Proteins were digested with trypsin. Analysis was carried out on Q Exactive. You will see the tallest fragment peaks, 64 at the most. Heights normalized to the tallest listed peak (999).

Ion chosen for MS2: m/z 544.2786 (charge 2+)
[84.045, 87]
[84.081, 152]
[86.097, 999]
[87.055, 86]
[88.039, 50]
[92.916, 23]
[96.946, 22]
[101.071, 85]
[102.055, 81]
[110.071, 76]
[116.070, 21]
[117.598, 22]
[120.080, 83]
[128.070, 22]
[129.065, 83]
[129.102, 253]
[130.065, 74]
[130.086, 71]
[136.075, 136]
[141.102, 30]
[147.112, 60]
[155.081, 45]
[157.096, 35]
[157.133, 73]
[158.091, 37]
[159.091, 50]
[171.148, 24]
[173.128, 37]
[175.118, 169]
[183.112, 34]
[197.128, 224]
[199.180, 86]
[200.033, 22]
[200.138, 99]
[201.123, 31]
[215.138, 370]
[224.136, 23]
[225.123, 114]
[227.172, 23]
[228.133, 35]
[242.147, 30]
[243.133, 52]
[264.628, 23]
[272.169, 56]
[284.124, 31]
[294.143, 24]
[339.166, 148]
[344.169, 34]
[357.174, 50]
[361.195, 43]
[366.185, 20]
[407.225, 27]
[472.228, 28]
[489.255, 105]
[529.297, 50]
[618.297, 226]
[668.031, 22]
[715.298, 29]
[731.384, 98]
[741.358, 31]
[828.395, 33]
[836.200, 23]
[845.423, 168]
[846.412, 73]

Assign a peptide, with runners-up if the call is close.
EINIEQWR
Confidence: 0.99
Also possible: none found

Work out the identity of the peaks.
imm. E-H2O = 84.045, imm. L/I = 86.097, imm. N = 87.055, imm. Q = 101.071, a1 = 102.055, y1-NH3 = 158.091, imm. W = 159.091, y1 = 175.118, int. IN-CO = 200.138, a2 = 215.138, b2-H2O = 225.123, int. IN = 228.133, b2 = 243.133, b3-H2O = 339.166, y2-NH3 = 344.169, b3 = 357.174, y2 = 361.195, y3-NH3 = 472.228, y3 = 489.255, y4 = 618.297, y5 = 731.384, y6-NH3 = 828.395, y6 = 845.423

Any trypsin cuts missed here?
No.